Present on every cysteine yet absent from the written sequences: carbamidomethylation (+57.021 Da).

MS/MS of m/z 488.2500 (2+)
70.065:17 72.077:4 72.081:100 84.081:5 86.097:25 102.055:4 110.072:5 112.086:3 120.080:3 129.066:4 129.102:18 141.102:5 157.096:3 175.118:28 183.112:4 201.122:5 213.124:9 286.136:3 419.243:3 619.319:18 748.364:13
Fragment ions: y1 +R at 175.118 | y3 +ML at 419.243 | y5 +AE at 619.319 | y6 +E at 748.364 | b2 +AG at 129.066 | internal GV-CO at 129.102 | internal GV at 157.096 | imm V at 72.081 | imm L/I at 86.097 | imm E at 102.055 | imm R-NH3 at 112.086
First choice: AGVEAEMLR
How sure: almost certain
Molecular formula: C40H70N12O14S | Calculated mass: 974.4855 Da | Explained intensity: 79% | Observed mass: 974.485 Da | Residues the ladder does not order: A1-G2, A5-E6, M7-L8

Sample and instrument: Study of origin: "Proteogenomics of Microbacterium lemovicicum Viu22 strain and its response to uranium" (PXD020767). Origin (species): Microbacterium sp. LEw-1055. Sample conditions: strain: Viu22. Digestion of the proteins employed trypsin. Data were collected on Q Exactive HF.